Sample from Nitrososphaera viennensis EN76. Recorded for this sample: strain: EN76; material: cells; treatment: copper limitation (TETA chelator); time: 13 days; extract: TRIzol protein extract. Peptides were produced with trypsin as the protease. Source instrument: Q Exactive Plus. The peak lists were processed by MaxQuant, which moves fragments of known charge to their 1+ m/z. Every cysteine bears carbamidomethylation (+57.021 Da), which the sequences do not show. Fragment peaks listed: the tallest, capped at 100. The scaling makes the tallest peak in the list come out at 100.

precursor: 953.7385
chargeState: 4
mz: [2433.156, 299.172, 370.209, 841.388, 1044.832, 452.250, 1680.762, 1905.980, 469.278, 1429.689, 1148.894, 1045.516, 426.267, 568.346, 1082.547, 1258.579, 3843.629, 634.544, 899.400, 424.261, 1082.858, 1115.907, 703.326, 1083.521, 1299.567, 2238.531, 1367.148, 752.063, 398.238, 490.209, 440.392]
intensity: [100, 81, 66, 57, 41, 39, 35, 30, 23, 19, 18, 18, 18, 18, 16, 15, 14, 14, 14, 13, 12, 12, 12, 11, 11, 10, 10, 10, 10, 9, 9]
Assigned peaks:
2433.156,y23
299.172,b3
370.209,b4
452.250,b5-NH3
1680.762,y15
469.278,b5
1429.689,y27++
568.346,b6
703.326,y6
1299.567,y12
398.238,NLAV internal
Proposed sequence: ANLAVVIGSEPSLKPVADEAGIPFHSVSHADQAEAER
Chance of being right: 90%
Chemical formula: C166H263N47O56 | Calculated monoisotopic mass: 3810.9177 Da | Precursor mass error: +1.9 ppm | Backbone bonds with an ion: 9 of 36 | Protein match: Formyltetrahydrofolate deformylase (purU, A0A060HHR1) | Protein positions: 128-164